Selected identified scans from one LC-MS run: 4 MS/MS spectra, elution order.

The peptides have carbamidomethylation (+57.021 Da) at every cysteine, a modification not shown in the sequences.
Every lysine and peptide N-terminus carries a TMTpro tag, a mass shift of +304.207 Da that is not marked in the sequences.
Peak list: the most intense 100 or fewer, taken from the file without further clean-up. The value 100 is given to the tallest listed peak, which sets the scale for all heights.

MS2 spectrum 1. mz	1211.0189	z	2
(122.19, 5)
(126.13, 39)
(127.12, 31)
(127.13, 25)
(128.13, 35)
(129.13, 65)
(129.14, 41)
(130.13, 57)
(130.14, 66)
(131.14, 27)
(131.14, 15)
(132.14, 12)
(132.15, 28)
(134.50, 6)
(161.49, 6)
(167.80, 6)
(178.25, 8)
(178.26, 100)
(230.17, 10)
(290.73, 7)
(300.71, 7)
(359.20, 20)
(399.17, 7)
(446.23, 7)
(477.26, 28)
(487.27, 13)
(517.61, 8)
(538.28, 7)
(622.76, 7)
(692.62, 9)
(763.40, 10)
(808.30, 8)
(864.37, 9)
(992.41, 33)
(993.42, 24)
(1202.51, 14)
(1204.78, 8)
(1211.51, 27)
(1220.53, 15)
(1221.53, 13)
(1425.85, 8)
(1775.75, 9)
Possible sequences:
  GDGQTCYDIDECSEQPSR | 0.90
Ions assigned: 126.13 is tag reporter, 127.12 is tag reporter, 127.13 is tag reporter, 128.13 is tag reporter, 129.13 is tag reporter, 129.14 is tag reporter, 130.13 is tag reporter, 130.14 is tag reporter, 131.14 is tag reporter, 131.14 is tag reporter, 132.14 is tag reporter, 132.15 is tag reporter, 359.20 is y3, 477.26 is b2, 487.27 is y4, 763.40 is b5, 992.41 is y8, 993.42 is y8+i, 1202.51 is parent-NH3²⁺, 1220.53 is y10, 1221.53 is y10+i

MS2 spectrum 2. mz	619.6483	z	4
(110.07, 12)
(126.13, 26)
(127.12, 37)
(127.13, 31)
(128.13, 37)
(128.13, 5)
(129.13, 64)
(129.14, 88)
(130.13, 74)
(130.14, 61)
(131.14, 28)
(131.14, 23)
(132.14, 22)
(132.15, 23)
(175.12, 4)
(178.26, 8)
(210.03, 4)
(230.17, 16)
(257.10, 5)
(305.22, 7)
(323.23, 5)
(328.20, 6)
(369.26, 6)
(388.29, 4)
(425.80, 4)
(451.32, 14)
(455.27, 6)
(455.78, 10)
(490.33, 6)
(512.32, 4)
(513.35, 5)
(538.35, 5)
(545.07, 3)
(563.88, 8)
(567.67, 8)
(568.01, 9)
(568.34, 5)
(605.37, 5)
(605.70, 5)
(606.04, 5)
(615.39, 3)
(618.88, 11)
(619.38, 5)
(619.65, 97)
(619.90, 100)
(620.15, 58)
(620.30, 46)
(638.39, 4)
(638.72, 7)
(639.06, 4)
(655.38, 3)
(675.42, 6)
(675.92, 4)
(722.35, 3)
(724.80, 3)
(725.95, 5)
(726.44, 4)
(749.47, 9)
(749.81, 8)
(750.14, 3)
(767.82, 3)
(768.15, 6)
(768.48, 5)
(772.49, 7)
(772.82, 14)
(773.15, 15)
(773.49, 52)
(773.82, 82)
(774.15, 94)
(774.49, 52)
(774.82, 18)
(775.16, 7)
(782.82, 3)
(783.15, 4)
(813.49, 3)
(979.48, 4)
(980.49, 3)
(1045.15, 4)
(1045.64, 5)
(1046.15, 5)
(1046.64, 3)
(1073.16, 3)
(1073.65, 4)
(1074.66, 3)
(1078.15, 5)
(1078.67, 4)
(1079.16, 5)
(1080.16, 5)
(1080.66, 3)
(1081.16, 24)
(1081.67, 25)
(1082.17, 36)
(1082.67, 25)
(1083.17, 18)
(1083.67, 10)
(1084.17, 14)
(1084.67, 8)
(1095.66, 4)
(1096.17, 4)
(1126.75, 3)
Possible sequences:
  KIEQELTAAKK | 0.90
Ions assigned: 126.13 is tag reporter, 127.12 is tag reporter, 127.13 is tag reporter, 128.13 is tag reporter, 128.13 is tag reporter, 129.13 is tag reporter, 129.14 is tag reporter, 130.13 is tag reporter, 130.14 is tag reporter, 131.14 is tag reporter, 131.14 is tag reporter, 132.14 is tag reporter, 132.15 is tag reporter, 305.22 is cleaved tag, 369.26 is b1²⁺, 425.80 is b2²⁺, 451.32 is y1, 490.33 is b3²⁺, 513.35 is y4²⁺, 563.88 is y5²⁺, 615.39 is parent-NH3⁴⁺, 619.65 is parent⁴⁺, 619.90 is parent⁴⁺+i, 620.15 is parent⁴⁺+2i, 675.42 is b6²⁺, 675.92 is b6²⁺+i, 725.95 is b7²⁺, 813.49 is y9²⁺, 1126.75 is y5

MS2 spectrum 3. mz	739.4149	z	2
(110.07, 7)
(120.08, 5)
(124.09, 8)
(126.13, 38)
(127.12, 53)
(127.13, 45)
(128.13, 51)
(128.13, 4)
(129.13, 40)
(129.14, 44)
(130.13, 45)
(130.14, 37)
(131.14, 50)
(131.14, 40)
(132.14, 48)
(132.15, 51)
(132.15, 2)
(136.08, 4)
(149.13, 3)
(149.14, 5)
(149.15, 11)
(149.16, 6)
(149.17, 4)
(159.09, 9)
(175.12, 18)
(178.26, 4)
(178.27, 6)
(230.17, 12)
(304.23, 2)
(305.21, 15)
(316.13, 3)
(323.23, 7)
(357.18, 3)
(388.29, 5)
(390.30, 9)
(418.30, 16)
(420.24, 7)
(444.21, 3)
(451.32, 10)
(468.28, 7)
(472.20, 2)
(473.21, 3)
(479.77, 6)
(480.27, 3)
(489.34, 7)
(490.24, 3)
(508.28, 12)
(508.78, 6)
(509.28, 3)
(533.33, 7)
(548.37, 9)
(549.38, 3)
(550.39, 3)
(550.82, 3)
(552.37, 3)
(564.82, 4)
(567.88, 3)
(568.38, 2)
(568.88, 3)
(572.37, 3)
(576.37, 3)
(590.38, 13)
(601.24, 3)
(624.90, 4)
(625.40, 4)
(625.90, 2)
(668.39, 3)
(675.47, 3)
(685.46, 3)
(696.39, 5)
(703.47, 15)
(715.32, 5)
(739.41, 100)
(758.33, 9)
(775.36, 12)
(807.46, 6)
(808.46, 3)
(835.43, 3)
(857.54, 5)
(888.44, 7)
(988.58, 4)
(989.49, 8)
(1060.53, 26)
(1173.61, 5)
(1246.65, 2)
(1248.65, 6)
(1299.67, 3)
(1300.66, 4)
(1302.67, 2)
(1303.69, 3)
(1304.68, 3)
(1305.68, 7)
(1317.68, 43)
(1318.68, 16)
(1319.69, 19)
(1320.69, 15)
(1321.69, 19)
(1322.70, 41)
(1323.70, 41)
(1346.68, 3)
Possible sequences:
  IATLPGMWER | 0.99
Ions assigned: 126.13 is tag reporter, 127.12 is tag reporter, 127.13 is tag reporter, 128.13 is tag reporter, 128.13 is tag reporter, 129.13 is tag reporter, 129.14 is tag reporter, 130.13 is tag reporter, 130.14 is tag reporter, 131.14 is tag reporter, 131.14 is tag reporter, 132.14 is tag reporter, 132.15 is tag reporter, 132.15 is tag reporter, 159.09 is imm. W, 175.12 is y1, 305.21 is cleaved tag, 390.30 is a1, 418.30 is b1, 472.20 is internal PGMW, 473.21 is y3-NH3, 489.34 is b2, 490.24 is y3, 572.37 is b3-H2O, 590.38 is b3, 601.24 is internal PGMWE, 675.47 is a4, 685.46 is b4-H2O, 703.47 is b4, 739.41 is parent²⁺, 758.33 is y6-NH3, 775.36 is y6, 857.54 is b6, 888.44 is y7, 988.58 is b7, 989.49 is y8, 1060.53 is y9

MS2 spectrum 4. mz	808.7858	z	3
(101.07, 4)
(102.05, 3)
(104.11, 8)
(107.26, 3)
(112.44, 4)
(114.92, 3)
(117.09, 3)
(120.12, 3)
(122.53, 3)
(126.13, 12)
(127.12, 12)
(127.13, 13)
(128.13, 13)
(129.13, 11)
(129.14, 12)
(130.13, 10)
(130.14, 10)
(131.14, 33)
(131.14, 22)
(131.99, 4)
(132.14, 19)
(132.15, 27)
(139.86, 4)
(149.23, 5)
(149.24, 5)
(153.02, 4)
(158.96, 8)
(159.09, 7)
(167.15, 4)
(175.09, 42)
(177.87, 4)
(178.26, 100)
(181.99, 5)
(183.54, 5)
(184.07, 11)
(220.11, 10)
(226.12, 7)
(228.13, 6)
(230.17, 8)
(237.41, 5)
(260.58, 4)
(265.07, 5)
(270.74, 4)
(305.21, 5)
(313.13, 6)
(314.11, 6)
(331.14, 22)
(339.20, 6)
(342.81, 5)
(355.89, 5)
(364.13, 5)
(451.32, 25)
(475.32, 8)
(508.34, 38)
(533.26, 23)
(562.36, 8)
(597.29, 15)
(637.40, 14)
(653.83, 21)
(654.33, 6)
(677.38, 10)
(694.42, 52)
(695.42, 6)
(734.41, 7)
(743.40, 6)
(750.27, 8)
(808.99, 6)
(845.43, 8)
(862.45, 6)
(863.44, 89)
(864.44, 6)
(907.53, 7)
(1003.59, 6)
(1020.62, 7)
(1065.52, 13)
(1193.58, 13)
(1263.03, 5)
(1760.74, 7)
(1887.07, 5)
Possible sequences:
  GLSDGEWQQVLNVWGK | 0.90
Ions assigned: 101.07 is imm. Q, 102.05 is imm. E, 126.13 is tag reporter, 127.12 is tag reporter, 127.13 is tag reporter, 128.13 is tag reporter, 129.13 is tag reporter, 129.14 is tag reporter, 130.13 is tag reporter, 130.14 is tag reporter, 131.14 is tag reporter, 131.14 is tag reporter, 132.14 is tag reporter, 132.15 is tag reporter, 159.09 is imm. W, 305.21 is cleaved tag, 339.20 is y3-NH3²⁺, 451.32 is y1, 475.32 is b2, 508.34 is y2, 562.36 is b3, 677.38 is b4, 694.42 is y3, 695.42 is y3+i, 734.41 is b5, 845.43 is b6-H2O, 863.44 is b6, 864.44 is b6+i, 907.53 is y5, 1003.59 is y6-NH3, 1020.62 is y6

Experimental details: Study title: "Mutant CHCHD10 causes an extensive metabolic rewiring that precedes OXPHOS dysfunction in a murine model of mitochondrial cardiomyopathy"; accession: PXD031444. Sample source (organism): Mus musculus. Sample details: material: heart. Digested with trypsin. Peptides were fragmented with HCD and the spectra were recorded on Orbitrap Fusion Lumos.